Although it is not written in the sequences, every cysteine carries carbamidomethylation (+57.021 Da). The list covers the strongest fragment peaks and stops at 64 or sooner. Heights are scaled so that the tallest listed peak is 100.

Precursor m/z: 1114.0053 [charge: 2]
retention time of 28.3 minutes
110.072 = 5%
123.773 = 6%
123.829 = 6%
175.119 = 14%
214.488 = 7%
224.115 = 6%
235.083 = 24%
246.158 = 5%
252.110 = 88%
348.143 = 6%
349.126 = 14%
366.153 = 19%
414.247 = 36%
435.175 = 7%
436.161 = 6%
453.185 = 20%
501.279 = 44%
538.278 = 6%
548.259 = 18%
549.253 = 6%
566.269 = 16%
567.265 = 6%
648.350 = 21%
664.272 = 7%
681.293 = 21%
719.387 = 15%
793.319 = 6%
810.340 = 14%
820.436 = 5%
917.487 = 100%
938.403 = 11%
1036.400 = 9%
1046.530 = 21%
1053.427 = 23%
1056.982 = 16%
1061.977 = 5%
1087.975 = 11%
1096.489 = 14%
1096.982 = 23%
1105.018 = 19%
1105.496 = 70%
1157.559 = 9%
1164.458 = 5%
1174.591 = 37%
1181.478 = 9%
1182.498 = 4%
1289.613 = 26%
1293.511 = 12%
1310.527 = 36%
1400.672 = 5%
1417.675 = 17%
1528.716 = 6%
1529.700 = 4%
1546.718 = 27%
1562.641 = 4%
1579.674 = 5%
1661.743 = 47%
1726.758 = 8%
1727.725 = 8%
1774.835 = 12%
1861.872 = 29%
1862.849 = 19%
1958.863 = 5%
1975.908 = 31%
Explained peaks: Imm-H = 110.072, y1+ = 175.119, a2+ = 224.115, b2-NH3+ = 235.083, y2+ = 246.158, b2+ = 252.110, b3-H2O+ = 348.143, b3-NH3+ = 349.126, b3+ = 366.153, y4+ = 414.247, b4-H2O+ = 435.175, b4-NH3+ = 436.161, b4+ = 453.185, y5+ = 501.279, a5+ = 538.278, b5-H2O+ = 548.259, b5+ = 566.269, y6+ = 648.350, b6-NH3+ = 664.272, b6+ = 681.293, y7+ = 719.387, b7-NH3+ = 793.319, b7+ = 810.340, y8+ = 820.436, y9+ = 917.487, b8+ = 938.403, b9-NH3+ = 1036.400, y10+ = 1046.530, b9+ = 1053.427, y19++ = 1056.982, precursor-NH3++ = 1105.496, y11-NH3+ = 1157.559, b10-NH3+ = 1164.458, y11+ = 1174.591, b10+ = 1181.478, y12+ = 1289.613, b11-NH3+ = 1293.511, b11+ = 1310.527, y13+ = 1417.675, y14-H2O+ = 1528.716, y14-NH3+ = 1529.700, y14+ = 1546.718, b14-NH3+ = 1562.641, b14+ = 1579.674, y15+ = 1661.743, y16+ = 1774.835, y17+ = 1861.872, y18-NH3+ = 1958.863, y18+ = 1975.908
Match: NHNSIDEQDQEPTAFSPAAR
Estimated confidence: 99%
Modifications: none; Error: +1.0 ppm; Explained intensity: 87%; Cleavages seen: 18 of 19; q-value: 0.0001; Protein match: Lysosomal alpha-glucosidase isoform X1 (gaa2, A0A8M3AXU8); Residues: 705-724; Taxon: Danio rerio; Observed mass: 2225.996 Da

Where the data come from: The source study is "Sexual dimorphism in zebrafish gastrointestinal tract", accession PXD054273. The sample under study is from Danio rerio. Sample conditions: material: gastrointestinal tract. Protease used: trypsin. The instrument was Q Exactive HF, and the fragmentation method was HCD.